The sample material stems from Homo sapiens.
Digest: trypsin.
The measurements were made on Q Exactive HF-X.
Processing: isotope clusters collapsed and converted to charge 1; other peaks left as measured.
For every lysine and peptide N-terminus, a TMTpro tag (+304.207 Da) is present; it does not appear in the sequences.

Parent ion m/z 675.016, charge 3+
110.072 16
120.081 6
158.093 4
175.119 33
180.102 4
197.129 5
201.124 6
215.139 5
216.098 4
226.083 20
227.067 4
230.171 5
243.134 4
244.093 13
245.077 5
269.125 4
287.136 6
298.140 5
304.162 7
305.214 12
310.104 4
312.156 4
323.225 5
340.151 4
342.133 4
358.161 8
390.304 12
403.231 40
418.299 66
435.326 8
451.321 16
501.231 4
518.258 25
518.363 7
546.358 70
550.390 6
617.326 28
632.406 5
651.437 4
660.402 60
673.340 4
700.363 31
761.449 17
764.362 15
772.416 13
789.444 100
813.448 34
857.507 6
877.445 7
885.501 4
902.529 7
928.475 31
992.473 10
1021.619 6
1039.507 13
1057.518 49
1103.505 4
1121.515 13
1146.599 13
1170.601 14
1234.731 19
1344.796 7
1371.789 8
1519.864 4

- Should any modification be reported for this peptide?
  Yes; oxidation on M9.

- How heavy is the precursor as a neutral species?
  Multiplying (m/z − 1.00728) by 3 gives a neutral mass of 2022.026 Da.

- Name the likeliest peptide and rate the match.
  LQNEIEDLM[Oxidation]VDVER (99%)

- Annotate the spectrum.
  175.119 y1+ | 304.162 y2+ | 403.231 y3+ | 518.258 y4+ | 617.326 y5+ | 764.362 y6+ | 877.445 y7+ | 992.473 y8+ | 1121.515 y9+ | 418.299 b1+ | 546.358 b2+ | 660.402 b3+ | 789.444 b4+ | 902.529 b5+ | 1146.599 b7+ | 158.093 y1-NH3+ | 287.136 y2-NH3+ | 501.231 y4-NH3+ | 700.363 y6-CH4SO+ | 813.448 y7-CH4SO+ | 928.475 y8-CH4SO+ | 1057.518 y9-CH4SO+ | 1103.505 y9-H2O+ | 1170.601 y10-CH4SO+ | 772.416 b4-NH3+ | 885.501 b5-NH3+ | 390.304 a1+ | 518.363 a2+ | 632.406 a3+ | 761.449 a4+ | 215.139 EI-CO internal | 216.098 NE-CO internal | 226.083 NE-H2O internal | 227.067 ED-H2O internal | 243.134 EI internal | 244.093 NE internal | 245.077 ED internal | 340.151 IED-H2O internal | 358.161 IED internal | 305.214 cleaved tag